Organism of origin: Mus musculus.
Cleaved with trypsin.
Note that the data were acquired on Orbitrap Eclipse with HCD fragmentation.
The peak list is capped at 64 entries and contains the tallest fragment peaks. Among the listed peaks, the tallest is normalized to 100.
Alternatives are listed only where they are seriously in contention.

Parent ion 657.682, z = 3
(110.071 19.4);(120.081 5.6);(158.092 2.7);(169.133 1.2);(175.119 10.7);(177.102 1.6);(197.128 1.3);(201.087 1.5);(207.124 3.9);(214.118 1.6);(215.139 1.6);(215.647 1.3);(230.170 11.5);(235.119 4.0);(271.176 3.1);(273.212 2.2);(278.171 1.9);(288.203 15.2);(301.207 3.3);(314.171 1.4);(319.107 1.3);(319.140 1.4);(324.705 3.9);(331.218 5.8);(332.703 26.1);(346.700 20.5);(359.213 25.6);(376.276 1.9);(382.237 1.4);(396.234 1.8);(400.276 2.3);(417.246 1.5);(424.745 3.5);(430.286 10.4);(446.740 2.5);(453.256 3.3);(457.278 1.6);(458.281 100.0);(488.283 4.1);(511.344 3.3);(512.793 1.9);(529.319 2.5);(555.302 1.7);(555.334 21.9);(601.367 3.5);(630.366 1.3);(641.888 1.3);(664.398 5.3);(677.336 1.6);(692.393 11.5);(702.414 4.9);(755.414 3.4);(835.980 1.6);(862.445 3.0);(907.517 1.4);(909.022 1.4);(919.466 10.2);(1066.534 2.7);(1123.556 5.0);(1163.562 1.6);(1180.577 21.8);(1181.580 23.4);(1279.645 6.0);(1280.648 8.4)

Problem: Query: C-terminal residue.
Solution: R, arginine.

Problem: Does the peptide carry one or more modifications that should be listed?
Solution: Reportable modification: yes; a TMT 6/10/11-plex tag on the N-terminus and carbamidomethylation on C10.

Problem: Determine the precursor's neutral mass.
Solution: Using (m/z − 1.00728) × 3, the mass is 1970.024 Da.

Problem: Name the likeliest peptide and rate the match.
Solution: [TMT6plex]-EVPHVGGFGC[Carbamidomethyl]TLAELR
Reliability: 0.99
Lower-ranked matches: -

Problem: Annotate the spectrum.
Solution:
* 175.119 = y1
* 288.203 = y2
* 417.246 = y3
* 488.283 = y4
* 601.367 = y5
* 702.414 = y6
* 862.445 = y7
* 919.466 = y8
* 1066.534 = y9
* 1123.556 = y10
* 1180.577 = y11
* 1279.645 = y12
* 359.213 = b1
* 458.281 = b2
* 555.334 = b3
* 692.393 = b4
* 346.700 = b4++
* 396.234 = b5++
* 424.745 = b6++
* 453.256 = b7++
* 555.302 = b9++
* 158.092 = y1-NH3
* 271.176 = y2-NH3
* 1163.562 = y11-NH3
* 331.218 = a1
* 430.286 = a2
* 664.398 = a4
* 169.133 = int VP-CO
* 197.128 = int VP
* 201.087 = int AE
* 207.124 = int PH-CO
* 214.118 = int VGG
* 215.139 = int TL
* 235.119 = int PH
* 314.171 = int LAE
* 319.107 = int GC[Carbamidomethyl]T
* 319.140 = int GGFG
* 110.071 = immonium H
* 120.081 = immonium F
* 230.170 = tag ion
* 1181.580 = y11 isotope
* 1280.648 = y12 isotope

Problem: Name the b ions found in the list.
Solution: b1, b2, b3, b4, b5, b6, b7 and b9.

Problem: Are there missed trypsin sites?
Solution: No.

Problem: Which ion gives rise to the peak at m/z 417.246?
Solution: m/z: 417.246 | Ion: y3 | Description: the last 3 residues (ELR), charge 1+